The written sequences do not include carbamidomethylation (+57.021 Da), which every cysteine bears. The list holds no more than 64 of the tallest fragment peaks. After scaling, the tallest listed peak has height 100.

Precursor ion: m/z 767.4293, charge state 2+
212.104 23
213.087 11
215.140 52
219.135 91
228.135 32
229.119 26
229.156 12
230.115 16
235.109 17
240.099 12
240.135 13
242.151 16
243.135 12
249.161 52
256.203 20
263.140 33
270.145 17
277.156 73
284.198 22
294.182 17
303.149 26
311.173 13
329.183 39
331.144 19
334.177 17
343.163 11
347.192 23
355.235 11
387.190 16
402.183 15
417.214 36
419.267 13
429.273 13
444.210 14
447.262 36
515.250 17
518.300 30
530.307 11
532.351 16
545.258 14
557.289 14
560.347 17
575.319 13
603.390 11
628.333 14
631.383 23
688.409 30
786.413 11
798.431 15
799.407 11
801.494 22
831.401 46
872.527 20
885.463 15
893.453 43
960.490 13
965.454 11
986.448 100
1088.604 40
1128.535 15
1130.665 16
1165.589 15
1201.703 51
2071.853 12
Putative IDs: {"LYIGLAGLATDVQTV": "almost certain, 99%"}
Mods: none | Elemental formula: C70H116N16O22 | Monoisotopic mass: 1532.8450 Da | Mass error: -0.6 ppm | Share of listed intensity explained: 40% | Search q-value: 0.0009 | Measured neutral mass: 1532.844 Da | Peptide ends: one end was not made by the enzyme | Stretches of unproven order: L1-Y2, I3-G4, T10-D11, T14-V15
Ions assigned:
  219.135 y2
  242.151 internal-GLA
  249.161 a2
  277.156 b2
  284.198 internal-IGL
  329.183 y3-H2O
  334.177 internal-YIG
  343.163 internal-DVQ
  347.192 y3
  355.235 internal-IGLA
  387.190 internal-ATDV
  419.267 a4
  444.210 internal-TDVQ
  447.262 b4
  532.351 a5
  560.347 b5
  603.390 a6
  631.383 b6
  688.409 b7
  801.494 b8
  872.527 b9
  1088.604 b11

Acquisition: Taxonomy: Mus musculus. Conditions of this sample: strain: NOD; material: pancreatic islets. Digestion of the proteins employed trypsin. The mass spectrometer was timsTOF. Processing: isotope clusters collapsed and converted to charge 1; other peaks left as measured.